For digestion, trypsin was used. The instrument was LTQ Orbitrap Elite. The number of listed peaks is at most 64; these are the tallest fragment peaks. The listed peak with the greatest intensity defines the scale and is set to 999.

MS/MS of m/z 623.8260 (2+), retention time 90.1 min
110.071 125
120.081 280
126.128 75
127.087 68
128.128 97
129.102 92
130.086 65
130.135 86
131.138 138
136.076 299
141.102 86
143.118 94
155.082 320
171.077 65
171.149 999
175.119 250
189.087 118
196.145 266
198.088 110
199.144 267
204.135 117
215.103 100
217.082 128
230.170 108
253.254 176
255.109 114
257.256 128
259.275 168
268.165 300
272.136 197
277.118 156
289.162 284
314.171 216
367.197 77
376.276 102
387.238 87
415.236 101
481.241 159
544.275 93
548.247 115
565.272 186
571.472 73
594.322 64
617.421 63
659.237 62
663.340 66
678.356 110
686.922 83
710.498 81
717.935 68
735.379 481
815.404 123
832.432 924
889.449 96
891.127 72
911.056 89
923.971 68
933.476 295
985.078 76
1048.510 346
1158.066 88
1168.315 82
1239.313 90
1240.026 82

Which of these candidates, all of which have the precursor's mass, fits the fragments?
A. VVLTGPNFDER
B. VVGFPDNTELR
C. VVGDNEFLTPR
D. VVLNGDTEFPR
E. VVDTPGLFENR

Candidate E. For the b and y ions, the match counts are 3 for A, 3 for B, 3 for C, 3 for D and 10 for E.

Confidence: 0.99
Annotated peaks: immonium F (120.081), internal PG-CO (127.087), internal PG (155.082), a2 (171.149), y1 (175.119), internal DT-CO (189.087), b2 (199.144), internal VD (215.103), internal DT (217.082), internal PGL (268.165), y2-NH3 (272.136), internal FE (277.118), y2 (289.162), b3 (314.171), internal PGLF (415.236), internal PGLFE (544.275), y4-NH3 (548.247), y4 (565.272), y5 (678.356), y6 (735.379), y7-NH3 (815.404), y7 (832.432), y8 (933.476), y9 (1048.510)